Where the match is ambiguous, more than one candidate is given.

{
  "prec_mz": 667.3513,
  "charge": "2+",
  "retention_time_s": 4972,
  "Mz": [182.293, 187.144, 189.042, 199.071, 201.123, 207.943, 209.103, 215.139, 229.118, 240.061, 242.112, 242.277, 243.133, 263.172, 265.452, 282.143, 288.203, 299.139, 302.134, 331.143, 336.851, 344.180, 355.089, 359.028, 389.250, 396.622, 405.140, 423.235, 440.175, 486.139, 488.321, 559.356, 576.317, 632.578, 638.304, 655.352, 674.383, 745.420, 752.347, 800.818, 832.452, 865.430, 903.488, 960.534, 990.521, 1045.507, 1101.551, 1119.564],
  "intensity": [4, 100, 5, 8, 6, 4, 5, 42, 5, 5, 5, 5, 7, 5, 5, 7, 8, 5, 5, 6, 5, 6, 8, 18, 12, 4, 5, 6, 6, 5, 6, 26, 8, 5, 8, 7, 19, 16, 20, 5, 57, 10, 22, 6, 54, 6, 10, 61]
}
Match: TLESASADAVTIR 99%
Calculated monoisotopic mass: 1332.6885 Da
Mass error: -0.3 ppm
Explained intensity: 68%
Measured neutral mass: 1332.688 Da
What each peak is: 288.203 y2 | 389.250 y3 | 488.321 y4 | 559.356 y5 | 674.383 y6 | 745.420 y7 | 832.452 y8 | 903.488 y9 | 990.521 y10 | 1119.564 y11 | 215.139 b2 | 344.180 b3 | 1101.551 y11-H2O | 187.144 a2 | 201.123 int VT | 243.133 int LE

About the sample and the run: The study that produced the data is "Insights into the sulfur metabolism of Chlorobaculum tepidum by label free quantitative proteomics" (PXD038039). Species sampled: Chlorobaculum tepidum TLS. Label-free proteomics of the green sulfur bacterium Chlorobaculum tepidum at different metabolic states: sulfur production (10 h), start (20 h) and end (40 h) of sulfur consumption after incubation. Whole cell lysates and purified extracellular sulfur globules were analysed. Conditions of this sample: material: whole cell lysate; time: 20 hours post incubation. Proteolysis was carried out with trypsin. Peptide fragmentation: HCD.